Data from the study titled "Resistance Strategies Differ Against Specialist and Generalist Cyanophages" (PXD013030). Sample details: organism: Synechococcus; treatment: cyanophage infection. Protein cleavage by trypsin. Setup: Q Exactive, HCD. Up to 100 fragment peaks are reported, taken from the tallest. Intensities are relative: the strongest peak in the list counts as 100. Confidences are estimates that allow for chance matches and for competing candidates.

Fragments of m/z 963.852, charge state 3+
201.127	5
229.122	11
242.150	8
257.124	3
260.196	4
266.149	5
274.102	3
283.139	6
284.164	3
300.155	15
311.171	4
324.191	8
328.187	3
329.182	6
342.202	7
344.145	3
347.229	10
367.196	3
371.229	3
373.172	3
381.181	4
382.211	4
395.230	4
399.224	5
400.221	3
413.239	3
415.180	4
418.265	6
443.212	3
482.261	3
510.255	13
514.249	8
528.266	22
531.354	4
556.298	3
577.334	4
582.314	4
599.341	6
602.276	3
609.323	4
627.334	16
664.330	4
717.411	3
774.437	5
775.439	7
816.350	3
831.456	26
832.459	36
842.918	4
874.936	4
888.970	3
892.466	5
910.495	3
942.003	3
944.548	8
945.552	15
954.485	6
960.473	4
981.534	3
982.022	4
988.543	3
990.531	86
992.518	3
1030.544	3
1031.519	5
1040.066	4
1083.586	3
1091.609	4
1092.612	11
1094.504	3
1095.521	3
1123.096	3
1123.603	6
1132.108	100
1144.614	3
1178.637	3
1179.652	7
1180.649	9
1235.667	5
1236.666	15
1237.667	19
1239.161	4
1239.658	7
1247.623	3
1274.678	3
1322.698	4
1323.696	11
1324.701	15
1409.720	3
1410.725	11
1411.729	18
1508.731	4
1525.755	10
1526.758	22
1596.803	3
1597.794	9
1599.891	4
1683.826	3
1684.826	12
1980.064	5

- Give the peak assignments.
  1132.108  y21²⁺
990.531  y18²⁺
528.266  b5
627.334  b6
300.155  int LAD
510.255  b5-H2O
229.122  b2
324.191  b3-H2O
342.202  b3
1239.658  y23²⁺ iso1
599.341  a6
1123.603  y21-NH3²⁺
892.466  b9-H2O
399.224  int VLAD
201.127  a2
1980.064  y18
266.149  int PPA
1040.066  y19²⁺
982.022  y18-NH3²⁺
609.323  b6-H2O
1599.891  y14
577.334  y5
395.230  b4-H2O
1322.698  y25-NH3²⁺
1239.161  y23²⁺
1123.096  y21-H2O²⁺
413.239  b4
1083.586  y20²⁺
367.196  y3
981.534  y18-H2O²⁺
910.495  b9
1274.678  y24²⁺
988.543  y9
942.003  y17²⁺
328.187  int DVI

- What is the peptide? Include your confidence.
  EVLADVPSVPPADQDVIRPLSNPLYGK
Assignment confidence: very high, 99%
Likely interfering peptide: AAVSADSSGSFIGGGELASLK (2+), giving b3 242.150, y2 260.196, b4 329.182, y3 347.229, b5 400.221, y4 418.265, y5 531.354, b7 602.276, y7 717.411, y8 774.437, y9 831.456, y11 1091.609, y12 1178.637, y13 1235.667, y15 1409.720